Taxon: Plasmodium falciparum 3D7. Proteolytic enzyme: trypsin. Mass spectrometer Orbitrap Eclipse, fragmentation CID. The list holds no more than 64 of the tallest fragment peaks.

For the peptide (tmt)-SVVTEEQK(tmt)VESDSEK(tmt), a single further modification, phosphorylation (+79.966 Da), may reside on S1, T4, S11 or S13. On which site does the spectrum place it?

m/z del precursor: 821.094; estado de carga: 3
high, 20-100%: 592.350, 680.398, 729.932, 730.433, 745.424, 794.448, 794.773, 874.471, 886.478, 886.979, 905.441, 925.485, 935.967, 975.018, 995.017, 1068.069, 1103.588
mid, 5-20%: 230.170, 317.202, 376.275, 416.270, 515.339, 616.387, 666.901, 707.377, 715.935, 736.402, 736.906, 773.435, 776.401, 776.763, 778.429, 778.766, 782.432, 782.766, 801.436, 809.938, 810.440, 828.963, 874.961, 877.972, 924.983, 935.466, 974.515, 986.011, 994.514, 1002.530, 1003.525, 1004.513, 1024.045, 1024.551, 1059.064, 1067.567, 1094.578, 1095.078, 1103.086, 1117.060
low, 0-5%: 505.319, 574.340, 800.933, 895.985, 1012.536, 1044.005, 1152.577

The signal assigned to y3 at 592.350, y4 at 707.377 and b12(2+) at 935.466 is compatible with S11 and not with S13. On the basis of b8(2+) at 680.398, b9(2+) at 729.932 and b10(2+) at 794.448, the site that fits is S11, not T4. Agreement with b8(2+) at 680.398, b9(2+) at 729.932 and b10(2+) at 794.448 is found for S11 but not for S1. Localized to S11: (tmt)-SVVTEEQK(tmt)VES(ph)DSEK(tmt).

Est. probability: 0.99
Fragment ions: 230.170 = whole tag, 317.202 = b1, 376.275 = y1, 416.270 = b2, 505.319 = y2, 515.339 = b3, 574.340 = y3-H2O, 592.350 = y3, 616.387 = b4, 680.398 = b8(2+), 707.377 = y4, 729.932 = b9(2+), 730.433 = b9(2+) 13C, 745.424 = b5, 776.401 = y5-H3PO4, 794.448 = b10(2+), 809.938 = y10-H3PO4(2+), 810.440 = y10-H3PO4(2+) 13C, 828.963 = b11-H3PO4(2+), 874.471 = b6, 886.478 = b12-H3PO4(2+), 886.979 = b12-H3PO4(2+) 13C, 905.441 = y6-H3PO4, 924.983 = y12-H3PO4(2+), 925.485 = y12-H3PO4(2+) 13C, 935.466 = b12(2+), 935.967 = b12(2+) 13C, 974.515 = y13-H3PO4(2+), 975.018 = y13-H3PO4(2+) 13C, 994.514 = b14-H3PO4(2+), 995.017 = b14-H3PO4(2+) 13C, 1002.530 = b7, 1004.513 = y7-H3PO4, 1024.045 = y14-H3PO4(2+)